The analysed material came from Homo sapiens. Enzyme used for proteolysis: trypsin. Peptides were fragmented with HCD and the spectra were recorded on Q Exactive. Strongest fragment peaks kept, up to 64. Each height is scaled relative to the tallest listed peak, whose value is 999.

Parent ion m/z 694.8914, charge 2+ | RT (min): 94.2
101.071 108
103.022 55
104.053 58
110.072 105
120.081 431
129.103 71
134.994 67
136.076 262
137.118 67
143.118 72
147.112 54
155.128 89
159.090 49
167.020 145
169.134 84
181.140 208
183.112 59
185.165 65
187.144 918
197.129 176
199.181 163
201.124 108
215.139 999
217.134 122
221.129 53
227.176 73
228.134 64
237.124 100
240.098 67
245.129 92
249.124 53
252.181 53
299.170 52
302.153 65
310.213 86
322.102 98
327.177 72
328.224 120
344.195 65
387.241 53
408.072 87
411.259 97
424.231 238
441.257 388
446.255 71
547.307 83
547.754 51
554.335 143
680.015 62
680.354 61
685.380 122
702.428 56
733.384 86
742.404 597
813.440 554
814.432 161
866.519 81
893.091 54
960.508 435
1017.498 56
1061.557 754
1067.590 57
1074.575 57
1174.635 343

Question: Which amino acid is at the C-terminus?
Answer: Arginine, R.

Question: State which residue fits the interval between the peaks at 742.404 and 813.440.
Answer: The gap amounts to 71.036; the matching residue is alanine (A) at residue mass 71.037.

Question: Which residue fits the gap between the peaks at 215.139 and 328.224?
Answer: Peak-to-peak difference 113.085; matches leucine or isoleucine (L/I), residue mass 113.084.

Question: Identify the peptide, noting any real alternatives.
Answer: TLITFAGMIPYR(+6) - 0.99

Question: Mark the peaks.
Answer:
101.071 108 unknown
103.022 55 unknown
104.053 58 imm M
110.072 105 unknown
120.081 431 imm F
129.103 71 unknown
134.994 67 unknown
136.076 262 imm Y
137.118 67 unknown
143.118 72 unknown
147.112 54 unknown
155.128 89 unknown
159.090 49 unknown
167.020 145 unknown
169.134 84 unknown
181.140 208 y1
183.112 59 unknown
185.165 65 unknown
187.144 918 a2
197.129 176 b2-H2O
199.181 163 internal LI-CO
201.124 108 unknown
215.139 999 b2
217.134 122 unknown
221.129 53 internal TF-CO
227.176 73 internal LI
228.134 64 unknown
237.124 100 unknown
240.098 67 unknown
245.129 92 unknown
249.124 53 internal TF
252.181 53 unknown
299.170 52 unknown
302.153 65 internal GMI
310.213 86 b3-H2O
322.102 98 unknown
327.177 72 y2-NH3
328.224 120 b3
344.195 65 unknown
387.241 53 unknown
408.072 87 unknown
411.259 97 b4-H2O
424.231 238 y3-NH3
441.257 388 y3
446.255 71 unknown
547.307 83 unknown
547.754 51 unknown
554.335 143 y4
680.015 62 unknown
680.354 61 unknown
685.380 122 y5
702.428 56 unknown
733.384 86 unknown
742.404 597 y6
813.440 554 y7
814.432 161 unknown
866.519 81 unknown
893.091 54 unknown
960.508 435 y8
1017.498 56 unknown
1061.557 754 y9
1067.590 57 unknown
1074.575 57 unknown
1174.635 343 y10

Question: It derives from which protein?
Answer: Nuclear pore complex protein Nup93 (NUP93, Q8N1F7), residues 791 to 802.

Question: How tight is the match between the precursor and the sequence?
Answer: Error +3.8 ppm vs. calculated m/z 694.8887.

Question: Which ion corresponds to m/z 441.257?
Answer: The signal at m/z 441.257 is annotated y3: the last 3 residues (PYR), charge 1+.